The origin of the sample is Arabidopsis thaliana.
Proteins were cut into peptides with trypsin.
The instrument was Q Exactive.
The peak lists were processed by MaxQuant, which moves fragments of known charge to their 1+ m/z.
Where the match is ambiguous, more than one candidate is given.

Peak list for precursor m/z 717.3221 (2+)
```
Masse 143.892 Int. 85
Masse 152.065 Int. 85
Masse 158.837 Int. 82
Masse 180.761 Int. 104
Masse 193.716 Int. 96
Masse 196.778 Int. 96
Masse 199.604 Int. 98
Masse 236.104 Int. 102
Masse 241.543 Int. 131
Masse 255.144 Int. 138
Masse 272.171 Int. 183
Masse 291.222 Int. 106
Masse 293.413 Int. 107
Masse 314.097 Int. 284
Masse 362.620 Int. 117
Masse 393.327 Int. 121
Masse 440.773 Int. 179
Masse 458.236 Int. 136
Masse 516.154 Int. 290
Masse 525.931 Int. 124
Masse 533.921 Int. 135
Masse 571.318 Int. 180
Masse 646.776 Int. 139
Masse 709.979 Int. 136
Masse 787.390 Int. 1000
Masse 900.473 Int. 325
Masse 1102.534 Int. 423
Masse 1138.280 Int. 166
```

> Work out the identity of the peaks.
272.171 y2 +PR; 458.236 y4 +DA; 571.318 y5 +L; 787.390 y7 +SE; 900.473 y8 +L; 1102.534 y10 +SD; 255.144 y2-NH3; 314.097 b3-H2O; 516.154 b5-H2O

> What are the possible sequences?
DSESDLSELDAPR, 99%

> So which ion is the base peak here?
It is y7 at m/z 787.390: the last 7 residues (SELDAPR), charge 1+.

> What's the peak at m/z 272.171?
The peak at m/z 272.171 comes from y2, that is, the last 2 residues (PR), charge 1+.